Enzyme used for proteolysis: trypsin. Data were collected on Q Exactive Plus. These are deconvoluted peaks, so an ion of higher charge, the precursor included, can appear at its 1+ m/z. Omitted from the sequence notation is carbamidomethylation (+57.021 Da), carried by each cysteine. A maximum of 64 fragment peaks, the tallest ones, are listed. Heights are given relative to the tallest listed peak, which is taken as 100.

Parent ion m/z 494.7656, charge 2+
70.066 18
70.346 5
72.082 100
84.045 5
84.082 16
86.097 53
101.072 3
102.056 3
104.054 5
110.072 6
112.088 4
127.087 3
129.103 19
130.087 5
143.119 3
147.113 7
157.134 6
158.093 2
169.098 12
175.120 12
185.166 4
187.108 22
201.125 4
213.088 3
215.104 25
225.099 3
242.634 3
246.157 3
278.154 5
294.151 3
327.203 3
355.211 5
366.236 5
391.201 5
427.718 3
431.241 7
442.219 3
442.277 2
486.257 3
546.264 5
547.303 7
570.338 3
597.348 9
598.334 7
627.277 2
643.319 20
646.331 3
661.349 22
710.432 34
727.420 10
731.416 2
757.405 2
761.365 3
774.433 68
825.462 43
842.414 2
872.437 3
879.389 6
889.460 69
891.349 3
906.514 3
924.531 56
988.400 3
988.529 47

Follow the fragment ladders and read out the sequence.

Charge 2+ and m/z 494.7656 put the neutral mass of the precursor at 987.517 Da.

y ions in order from the C-terminus, measured from water plus a proton (19.018):
y1 147.113: +128.095 = K
y2 294.151: +147.038 = M(+15.99)
y3 391.201: +97.050 = P
y4 547.303: +156.102 = R
y5 661.349: +114.046 = N
y6 774.433: +113.084 = L/I
y7 889.460: +115.027 = D
From the last y ion to the whole peptide (MH+): 99.06 = V

b series, N-terminal end first, starting from the mass of a proton (1.007):
b2 215.104: +214.097 = a gap consistent with D + V
b ion 598.334: +383.230 = an open gap
Last b -> MH+ - H2O (whole peptide): 372.18 = an open gap

Calculated mass 987.517 Da; matched peptide VDLNRPM(+15.99)K. The ladders do not distinguish L from I.

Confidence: 99%
Peak annotations: 70.066 = P immonium | 72.082 = V immonium | 84.082 = K-NH3 immonium | 86.097 = L/I immonium | 104.054 = M immonium | 112.088 = R-NH3 immonium | 129.103 = y(1)-H2O | 130.087 = y(1)-NH3 | 147.113 = y(1) | 187.108 = a(2) | 215.104 = b(2) | 294.151 = y(2) | 327.203 = y(3)-CH4SO | 391.201 = y(3) | 486.257 = precursor-NH3++ | 547.303 = y(4) | 570.338 = a(5) | 597.348 = y(5)-CH4SO | 598.334 = b(5) | 661.349 = y(5) | 710.432 = y(6)-CH4SO | 757.405 = y(6)-NH3 | 774.433 = y(6) | 825.462 = y(7)-CH4SO | 872.437 = y(7)-NH3 | 889.460 = y(7) | 988.529 = precursor